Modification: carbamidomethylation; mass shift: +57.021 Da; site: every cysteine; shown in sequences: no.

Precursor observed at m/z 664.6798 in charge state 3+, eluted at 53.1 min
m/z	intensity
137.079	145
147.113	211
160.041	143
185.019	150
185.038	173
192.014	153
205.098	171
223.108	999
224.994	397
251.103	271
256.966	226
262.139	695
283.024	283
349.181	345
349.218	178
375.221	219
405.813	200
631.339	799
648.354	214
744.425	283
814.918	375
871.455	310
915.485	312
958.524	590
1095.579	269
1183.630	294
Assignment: YSLGFELSHDVIGGAAIDK
How sure: 99%
Modified residues: none; Calculated monoisotopic mass: 1991.0000 Da; Mass error: +8.8 ppm; Explained intensity: 64%; Bond coverage: 10 of 18; Order not fixed by the main ion series: Y1-S2, G4-E6, L7-S8, D10-V11, G13-A16
Peak labels: y1 (147.113), y2 (262.139), y3 (375.221), y7 (631.339), y8 (744.425), y10 (958.524), y11 (1095.579), y13++ (648.354), y16++ (814.918), y17++ (871.455), b2 (251.103), a2 (223.108), GF internal (205.098)

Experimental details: enzyme=trypsin. MS used: Q Exactive.